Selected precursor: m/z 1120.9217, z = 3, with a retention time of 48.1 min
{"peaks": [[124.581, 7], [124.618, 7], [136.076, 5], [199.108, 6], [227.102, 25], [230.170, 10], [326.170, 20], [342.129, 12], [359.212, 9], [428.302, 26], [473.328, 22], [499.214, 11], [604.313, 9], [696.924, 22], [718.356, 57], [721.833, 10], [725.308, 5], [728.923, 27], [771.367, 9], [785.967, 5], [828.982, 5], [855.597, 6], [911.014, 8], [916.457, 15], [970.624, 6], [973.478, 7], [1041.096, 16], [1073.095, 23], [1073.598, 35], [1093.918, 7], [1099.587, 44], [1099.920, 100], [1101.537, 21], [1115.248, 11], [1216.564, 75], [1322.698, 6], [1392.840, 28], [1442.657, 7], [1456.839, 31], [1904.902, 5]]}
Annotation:
473.328 y2 +PK[TMT6plex]
855.597 y5 +ILR
428.302 y5 2+
970.624 y6 +D
1456.839 y10
728.923 y10 2+
828.982 y12 2+ +SL
1073.095 y16 2+
359.212 b1 +[TMT6plex]-E
604.313 b4 +GST
718.356 b5 +N
916.457 b7 +PT
973.478 b8 +G
1101.537 b9 +Q
1216.564 b10 +D
1442.657 b12 +PE
1904.902 b16
1392.840 y10-CH4SO
696.924 y10-CH4SO 2+
1041.096 y16-CH4SO 2+
1099.587 precursor-CH4SO 3+
1115.248 precursor-NH3 3+
199.108 int PT
227.102 int PE
326.170 int PEV
342.129 int DPE
499.214 int PTGQD
136.076 immonium Y
230.170 whole tag
1073.598 y16 2+ isotope
1099.920 precursor-CH4SO 3+ isotope
Leading candidate: [TMT6plex]-EGSTNPTGQDPEVYSLPEM[Oxidation]IDILRPK[TMT6plex], probability 0.99
Modified residues: a TMT 6/10/11-plex tag on the N-terminus, oxidation on M19 and a TMT 6/10/11-plex tag on K26
Formula: C141[13C]8H240N34[15N]2O49S
Theoretical neutral mass: 3359.7325 Da
Share of listed intensity explained: 92%
Backbone bonds with an ion: 13 of 25
Order not shown by the fragments: G2-T4, P6-T7, P11-E12, V13-Y14, S15-L16, P17-I20, I22-R24, P25-K26

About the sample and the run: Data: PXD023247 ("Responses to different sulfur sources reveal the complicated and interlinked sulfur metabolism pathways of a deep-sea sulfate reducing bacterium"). The material is from Oceanidesulfovibrio marinus. The sample: run type: fraction series; strain: CS1; material: cells. Protease for the digest: trypsin. Setup: Q Exactive Plus, HCD.